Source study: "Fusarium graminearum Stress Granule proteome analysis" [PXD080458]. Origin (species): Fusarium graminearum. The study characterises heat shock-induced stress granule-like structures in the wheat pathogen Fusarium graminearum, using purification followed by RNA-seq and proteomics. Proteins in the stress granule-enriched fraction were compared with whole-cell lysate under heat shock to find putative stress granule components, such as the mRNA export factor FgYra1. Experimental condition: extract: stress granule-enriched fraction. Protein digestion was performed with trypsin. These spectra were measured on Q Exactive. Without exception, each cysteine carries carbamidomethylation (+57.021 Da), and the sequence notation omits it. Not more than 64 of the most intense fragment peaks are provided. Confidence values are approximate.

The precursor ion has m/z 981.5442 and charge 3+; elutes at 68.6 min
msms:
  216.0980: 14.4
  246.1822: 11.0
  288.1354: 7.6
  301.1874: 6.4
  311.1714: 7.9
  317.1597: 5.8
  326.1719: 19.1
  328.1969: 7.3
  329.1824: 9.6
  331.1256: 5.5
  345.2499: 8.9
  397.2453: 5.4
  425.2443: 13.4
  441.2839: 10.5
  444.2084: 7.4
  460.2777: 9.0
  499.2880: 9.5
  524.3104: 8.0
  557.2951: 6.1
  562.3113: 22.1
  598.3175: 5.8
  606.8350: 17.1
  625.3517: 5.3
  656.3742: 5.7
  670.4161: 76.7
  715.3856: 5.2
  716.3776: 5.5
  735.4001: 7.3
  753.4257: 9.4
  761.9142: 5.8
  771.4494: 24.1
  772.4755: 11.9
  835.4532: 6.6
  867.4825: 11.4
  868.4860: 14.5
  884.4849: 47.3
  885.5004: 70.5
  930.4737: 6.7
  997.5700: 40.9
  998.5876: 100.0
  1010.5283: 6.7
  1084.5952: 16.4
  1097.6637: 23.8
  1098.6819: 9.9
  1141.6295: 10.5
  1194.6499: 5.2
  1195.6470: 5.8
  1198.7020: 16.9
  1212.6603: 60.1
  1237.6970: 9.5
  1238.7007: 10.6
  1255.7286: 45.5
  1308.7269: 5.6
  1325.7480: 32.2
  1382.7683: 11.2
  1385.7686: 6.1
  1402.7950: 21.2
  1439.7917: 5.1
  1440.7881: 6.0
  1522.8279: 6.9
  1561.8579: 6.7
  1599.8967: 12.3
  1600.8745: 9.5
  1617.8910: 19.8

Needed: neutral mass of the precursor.
Mass (neutral) 2941.611 Da, computed as (m/z − 1.00728) × 3.

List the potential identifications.
- KAQITNDLISGAIGGTFGTVLNTPLDVVK 99%

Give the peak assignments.
998.5876: y9; 670.4161: y6; 885.5004: y8; 1212.6603: b12; 884.4849: b8; 1255.7286: y12; 997.5700: b9; 1325.7480: b13; 1097.6637: y10; 562.3113: b11-H2O++; 1402.7950: y13; 1617.8910: y16; 326.1719: int. PLD; 606.8350: b12++; 1198.7020: y11; 1084.5952: b10; 868.4860: y8-NH3; 216.0980: int. TN; 1382.7683: b14; 246.1822: y2; 1238.7007: y12-NH3; 1141.6295: b11; 441.2839: b4; 329.1824: int. ITN; 1600.8745: y16-NH3; 499.2880: b9++; 460.2777: y4; 345.2499: y3; 524.3104: int. PLDVV; 311.1714: b3-NH3; 444.2084: int. ITND; 328.1969: b3; 1522.8279: b16-H2O; 835.4532: b17-H2O++; 1385.7686: y13-NH3; 1440.7881: b15 13C; 761.9142: b16-H2O++; 1195.6470: b12-NH3; 598.3175: b12-NH3++; 656.3742: b6; 1308.7269: b13-NH3; 331.1256: int. TND; 1194.6499: b12-H2O; 1439.7917: b15

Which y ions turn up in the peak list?
y2, y3, y4, y6, y8, y9, y10, y11, y12, y13 and y16.